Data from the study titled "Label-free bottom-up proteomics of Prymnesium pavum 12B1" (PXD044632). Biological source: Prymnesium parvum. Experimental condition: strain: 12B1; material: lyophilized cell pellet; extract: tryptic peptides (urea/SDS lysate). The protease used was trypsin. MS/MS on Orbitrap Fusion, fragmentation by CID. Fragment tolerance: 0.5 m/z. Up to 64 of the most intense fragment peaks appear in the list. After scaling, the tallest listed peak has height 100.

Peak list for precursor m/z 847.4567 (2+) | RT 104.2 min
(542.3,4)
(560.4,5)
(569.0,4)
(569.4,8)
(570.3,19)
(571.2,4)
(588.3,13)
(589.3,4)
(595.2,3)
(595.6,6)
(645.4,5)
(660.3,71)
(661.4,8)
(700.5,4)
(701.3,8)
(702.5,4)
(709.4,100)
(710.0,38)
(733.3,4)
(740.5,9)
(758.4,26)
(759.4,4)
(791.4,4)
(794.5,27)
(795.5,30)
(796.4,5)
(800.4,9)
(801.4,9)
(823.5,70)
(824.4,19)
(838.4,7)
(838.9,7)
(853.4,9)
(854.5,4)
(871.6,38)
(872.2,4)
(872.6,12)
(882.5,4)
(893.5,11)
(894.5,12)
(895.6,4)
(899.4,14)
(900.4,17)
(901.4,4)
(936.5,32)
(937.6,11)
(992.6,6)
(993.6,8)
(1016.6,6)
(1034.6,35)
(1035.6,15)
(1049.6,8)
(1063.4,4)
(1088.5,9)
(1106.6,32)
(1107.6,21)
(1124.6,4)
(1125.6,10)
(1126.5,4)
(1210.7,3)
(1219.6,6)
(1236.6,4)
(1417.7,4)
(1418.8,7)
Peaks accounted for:
- 660.3: y6
- 823.5: y7 +Y
- 936.5: y8 +L
- 1049.6: y9 +L
- 1106.6: y10 +G
- 1219.6: y11 +I
- 1417.7: y13 +PT
- 709.4: y13 2+
- 588.3: b5
- 645.4: b6 +G
- 758.4: b7 +L
- 871.6: b8 +L
- 1034.6: b9 +Y
- 1088.5: y10-H2O
- 570.3: b5-H2O
- 740.5: b7-H2O
- 853.4: b8-H2O
- 1016.6: b9-H2O
- 560.4: a5
- 838.4: p-H2O 2+
- 571.2: b5-H2O isotope
- 589.3: b5 isotope
- 661.4: y6 isotope
- 759.4: b7 isotope
- 824.4: y7 isotope
- 854.5: b8-H2O isotope
- 937.6: y8 isotope
- 1035.6: b9 isotope
- 1107.6: y10 isotope
Putative peptide: LYPTIGLLYPEATSR
How sure: 0.99
Mods: none | Calculated mass: 1692.9087 Da | Mass error: -5.8 ppm | Bond coverage: 7 of 14 | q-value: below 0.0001 | Protein: V-type proton ATPase subunit (AB1Y20_019006, A0AB34JRY3) | Location: 235-249 | Stretches of unproven order: L1-Y2, P3-T4, P10-R15